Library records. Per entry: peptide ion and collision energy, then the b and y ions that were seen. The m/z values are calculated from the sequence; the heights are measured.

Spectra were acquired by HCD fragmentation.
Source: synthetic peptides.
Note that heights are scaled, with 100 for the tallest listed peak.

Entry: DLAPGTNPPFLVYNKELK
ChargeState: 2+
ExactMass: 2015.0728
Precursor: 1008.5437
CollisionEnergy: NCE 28
mz: [147.113, 229.118, 260.197, 300.155, 389.239, 454.230, 555.277, 631.377, 731.409, 781.932, 810.443, 858.970, 894.488, 1461.810, 1562.858, 1619.879, 1716.932]
intensity: [2, 15, 2, 6, 1, 1, 13, 1, 100, 4, 1, 77, 9, 54, 2, 1, 6]
label: ["y_1", "b_2", "y_2", "b_3", "y_3", "b_5", "b_6", "y_5", "y_12^2", "y_13^2", "y_14^2", "y_15^2", "y_16^2", "y_12", "y_13", "y_14", "y_15"]

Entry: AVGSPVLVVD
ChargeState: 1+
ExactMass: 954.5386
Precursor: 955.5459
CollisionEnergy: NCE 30
mz: [171.113, 228.134, 233.113, 315.166, 412.219, 445.266, 511.287, 624.372, 641.387, 723.440, 822.508]
intensity: [12, 5, 14, 33, 32, 6, 53, 100, 34, 56, 9]
label: ["b_2", "b_3", "y_2", "b_4", "b_5", "y_4", "b_6", "b_7", "y_6", "b_8", "b_9"]

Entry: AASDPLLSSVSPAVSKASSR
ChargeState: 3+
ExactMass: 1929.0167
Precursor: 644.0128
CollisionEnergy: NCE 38
mz: [143.081, 175.119, 230.114, 262.151, 318.177, 345.140, 349.183, 367.711, 403.230, 420.220, 442.193, 451.756, 495.272, 544.807, 548.315, 555.277, 588.323, 631.839, 635.347, 668.361, 688.381, 734.416, 744.923, 793.449, 805.453, 902.505, 989.537, 1088.606, 1175.638, 1262.670, 1375.754, 1488.838]
intensity: [39, 10, 7, 1, 2, 10, 8, 4, 3, 19, 1, 44, 33, 4, 12, 5, 8, 19, 45, 4, 10, 21, 1, 4, 16, 100, 75, 15, 17, 29, 9, 1]
label: ["b_2", "y_1", "b_3", "y_2", "y_6^2", "b_4", "y_3", "y_7^2", "y_8^2", "y_4", "b_5", "y_9^2", "y_10^2", "y_11^2", "y_5", "b_6", "y_12^2", "y_13^2", "y_6", "b_7", "y_14^2", "y_7", "y_15^2", "y_16^2", "y_8", "y_9", "y_10", "y_11", "y_12", "y_13", "y_14", "y_15"]

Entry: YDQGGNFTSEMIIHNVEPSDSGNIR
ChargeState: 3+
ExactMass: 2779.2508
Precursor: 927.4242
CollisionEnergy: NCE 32
mz: [175.119, 279.098, 407.156, 423.209, 459.267, 546.299, 661.326, 662.816, 719.358, 748.358, 841.420, 845.411, 905.941, 949.457, 974.454, 999.981, 1073.522, 1130.537, 1159.047, 1187.565, 1324.624, 1437.708, 1550.792]
intensity: [15, 27, 8, 3, 4, 51, 4, 22, 6, 6, 10, 100, 8, 16, 38, 22, 44, 7, 9, 71, 52, 17, 6]
label: ["y_1", "b_2", "b_3", "y_8^2", "y_4", "y_5", "y_6", "y_12^2", "y_13^2", "y_7", "y_15^2", "y_8", "y_16^2", "y_17^2", "y_9", "y_18^2", "y_10", "y_20^2", "y_21^2", "y_11", "y_12", "y_13", "y_14"]

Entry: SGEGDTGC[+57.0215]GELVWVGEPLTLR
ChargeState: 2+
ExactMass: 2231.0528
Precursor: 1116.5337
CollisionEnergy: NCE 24
mz: [175.119, 274.103, 288.203, 389.251, 446.152, 502.335, 547.199, 599.388, 604.221, 728.430, 764.252, 785.452, 821.273, 884.520, 893.961, 950.316, 979.986, 1044.507, 1063.400, 1070.599, 1162.468, 1169.668, 1282.752, 1348.547, 1411.794, 1447.616, 1468.816, 1504.637, 1628.846, 1633.680, 1685.868, 1786.916]
intensity: [13, 2, 9, 9, 6, 1, 6, 60, 3, 8, 7, 97, 3, 44, 4, 13, 2, 1, 17, 100, 41, 25, 14, 13, 4, 20, 11, 2, 3, 8, 5, 2]
label: ["y_1", "b_3", "y_2", "y_3", "b_5", "y_4", "b_6", "y_5", "b_7", "y_6", "b_8", "y_7", "b_9", "y_8", "y_16^2", "b_10", "y_18^2", "y_19^2", "b_11", "y_9", "b_12", "y_10", "y_11", "b_13", "y_12", "b_14", "y_13", "b_15", "y_14", "b_16", "y_15", "y_16"]

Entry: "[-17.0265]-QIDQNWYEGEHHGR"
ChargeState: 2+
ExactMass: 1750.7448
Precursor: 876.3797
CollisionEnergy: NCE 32
mz: [175.119, 225.123, 232.140, 340.150, 369.199, 411.186, 468.209, 492.718, 506.258, 582.252, 585.757, 635.301, 642.779, 692.322, 706.808, 764.322, 768.331, 821.365, 931.394, 984.428, 1170.508, 1284.550, 1383.560]
intensity: [21, 13, 69, 31, 78, 5, 20, 7, 60, 50, 7, 12, 7, 86, 6, 4, 37, 81, 3, 100, 40, 19, 3]
label: ["y_1", "b_2", "y_2", "b_3", "y_3", "y_7^2", "b_4", "y_8^2", "y_4", "b_5", "y_9^2", "y_5", "y_10^2", "y_6", "y_11^2", "y_12^2", "b_6", "y_7", "b_7", "y_8", "y_9", "y_10", "b_11"]

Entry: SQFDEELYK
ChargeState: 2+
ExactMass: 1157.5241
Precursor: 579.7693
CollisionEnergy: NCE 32
mz: [147.113, 216.098, 310.176, 363.166, 423.260, 552.303, 681.345, 796.372, 943.441]
intensity: [15, 67, 35, 3, 17, 13, 22, 36, 100]
label: ["y_1", "b_2", "y_2", "b_3", "y_3", "y_4", "y_5", "y_6", "y_7"]

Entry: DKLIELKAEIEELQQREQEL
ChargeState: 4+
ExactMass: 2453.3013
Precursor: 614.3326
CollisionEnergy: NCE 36
mz: [132.102, 244.129, 261.145, 357.213, 389.203, 456.282, 465.736, 470.297, 520.803, 522.278, 577.345, 599.340, 641.866, 646.362, 674.347, 689.376, 706.388, 712.424, 732.062, 737.734, 762.930, 802.405, 840.519, 911.556, 930.464, 1033.560, 1040.599, 1043.548, 1097.589]
intensity: [100, 46, 7, 42, 1, 3, 4, 24, 12, 2, 13, 15, 20, 6, 13, 8, 29, 19, 4, 2, 6, 22, 2, 2, 13, 5, 8, 2, 4]
label: ["y_1", "b_2", "y_2", "b_3", "y_3", "b_8^2", "y_7^2", "b_4", "b_9^2", "y_8^2", "b_10^2", "b_5", "b_11^2", "b_16^3", "y_5", "b_17^3", "b_12^2", "b_6", "b_18^3", "y_18^3", "b_13^2", "y_6", "b_7", "b_8", "y_7", "b_17^2", "b_9", "y_8", "b_18^2"]

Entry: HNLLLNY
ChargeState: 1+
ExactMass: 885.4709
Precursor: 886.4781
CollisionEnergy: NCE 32
mz: [252.109, 296.124, 365.193, 409.208, 478.277, 591.361, 705.404]
intensity: [100, 5, 91, 3, 83, 31, 13]
label: ["b_2", "y_2", "b_3", "y_3", "b_4", "b_5", "b_6"]

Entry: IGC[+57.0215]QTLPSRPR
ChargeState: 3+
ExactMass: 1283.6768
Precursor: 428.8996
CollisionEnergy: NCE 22
mz: [171.113, 306.682, 331.143, 363.224, 413.748, 477.778, 557.793, 586.304]
intensity: [6, 3, 3, 2, 8, 14, 31, 100]
label: ["b_2", "y_5^2", "b_3", "y_6^2", "y_7^2", "y_8^2", "y_9^2", "y_10^2"]

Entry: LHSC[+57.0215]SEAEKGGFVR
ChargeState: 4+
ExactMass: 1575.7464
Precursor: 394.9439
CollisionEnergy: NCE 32
mz: [175.119, 251.150, 274.187, 332.200, 338.182, 396.722, 421.256, 432.240, 478.277, 496.762, 498.213, 535.299, 540.278, 585.245, 663.394, 714.288, 792.436, 863.473]
intensity: [18, 43, 10, 21, 16, 4, 5, 26, 15, 4, 7, 100, 2, 5, 29, 1, 5, 2]
label: ["y_1", "b_2", "y_2", "y_6^2", "b_3", "y_7^2", "y_3", "y_8^2", "y_4", "y_9^2", "b_4", "y_5", "y_10^2", "b_5", "y_6", "b_6", "y_7", "y_8"]

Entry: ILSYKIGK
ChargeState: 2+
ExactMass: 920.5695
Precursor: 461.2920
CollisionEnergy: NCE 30
mz: [147.113, 204.134, 227.175, 314.207, 317.218, 348.208, 404.750, 445.313, 605.366, 608.377, 695.409, 808.493]
intensity: [17, 5, 22, 2, 12, 4, 9, 9, 7, 9, 100, 34]
label: ["y_1", "y_2", "b_2", "b_3", "y_3", "y_6^2", "y_7^2", "y_4", "b_5", "y_5", "y_6", "y_7"]

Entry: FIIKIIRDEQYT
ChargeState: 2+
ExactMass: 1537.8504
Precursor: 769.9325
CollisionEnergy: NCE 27
mz: [120.066, 261.160, 283.129, 374.244, 411.187, 500.321, 502.339, 540.230, 564.842, 583.314, 615.423, 628.872, 639.856, 696.398, 710.403, 728.507, 811.358, 884.608, 924.442, 999.635, 1037.526, 1128.678, 1165.621, 1256.736, 1278.705, 1419.799]
intensity: [6, 89, 21, 23, 5, 6, 13, 4, 13, 37, 29, 80, 75, 54, 100, 9, 26, 9, 68, 11, 92, 17, 76, 26, 49, 2]
label: ["y_1", "b_2", "y_2", "b_3", "y_3", "b_8^2", "b_4", "y_4", "b_9^2", "y_9^2", "b_5", "b_10^2", "y_10^2", "y_11^2", "b_11^2", "b_6", "y_6", "b_7", "y_7", "b_8", "y_8", "b_9", "y_9", "b_10", "y_10", "b_11"]

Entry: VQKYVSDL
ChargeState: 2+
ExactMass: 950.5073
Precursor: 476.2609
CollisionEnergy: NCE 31
mz: [132.102, 228.134, 247.129, 334.161, 356.229, 410.714, 519.293, 596.293, 618.361, 724.388, 820.420, 852.446]
intensity: [68, 61, 51, 19, 9, 8, 53, 10, 20, 100, 13, 33]
label: ["y_1", "b_2", "y_2", "y_3", "b_3", "b_7^2", "b_4", "y_5", "b_5", "y_6", "b_7", "y_7"]